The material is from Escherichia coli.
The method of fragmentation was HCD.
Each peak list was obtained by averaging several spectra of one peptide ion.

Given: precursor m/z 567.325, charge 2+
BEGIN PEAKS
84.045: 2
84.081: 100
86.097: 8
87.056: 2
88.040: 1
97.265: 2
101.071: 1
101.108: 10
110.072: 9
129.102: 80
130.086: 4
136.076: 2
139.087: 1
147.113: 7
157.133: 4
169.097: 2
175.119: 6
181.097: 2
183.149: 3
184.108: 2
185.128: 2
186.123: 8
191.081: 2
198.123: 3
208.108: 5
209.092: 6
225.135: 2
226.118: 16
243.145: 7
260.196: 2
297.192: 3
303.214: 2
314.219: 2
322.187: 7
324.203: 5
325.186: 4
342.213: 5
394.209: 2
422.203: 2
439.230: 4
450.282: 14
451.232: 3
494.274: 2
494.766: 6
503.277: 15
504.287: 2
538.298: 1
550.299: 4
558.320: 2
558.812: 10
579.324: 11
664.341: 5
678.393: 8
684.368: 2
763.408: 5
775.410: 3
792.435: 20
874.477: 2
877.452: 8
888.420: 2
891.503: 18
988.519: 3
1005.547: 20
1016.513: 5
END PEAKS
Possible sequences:
- KNVNVEFRK (confidence 0.99)
Molecular formula: C50H84N16O14 | Monoisotopic mass: 1132.6353 Da | Bonds covered: 8 of 8 | From protein: Inhibitor of g-type lysozyme (pliG, P76002) | Location: 25-33 | Residues the ladder does not order: none
Peak identities: 147.11 [y1]; 303.21 [y2]; 450.28 [y3]; 579.32 [y4]; 678.39 [y5]; 792.44 [y6]; 891.50 [y7]; 1005.55 [y8]; 503.28 [y8²⁺]; 243.15 [b2]; 342.21 [b3]; 684.37 [b6]; 494.27 [b8²⁺]; 129.10 [y1-H2O]; 130.09 [y1-NH3]; 775.41 [y6-NH3]; 874.48 [y7-NH3]; 988.52 [y8-NH3]; 494.77 [y8-NH3²⁺]; 225.14 [b2-H2O]; 226.12 [b2-NH3]; 324.20 [b3-H2O]; 325.19 [b3-NH3]; 439.23 [b4-NH3]; 538.30 [b5-NH3]; 101.11 [a1]; 314.22 [a3]; 558.32 [parent-H2O²⁺]; 558.81 [parent-NH3²⁺]; 84.05 [imm. E-H2O]; 84.08 [imm. K-NH3]; 87.06 [imm. N]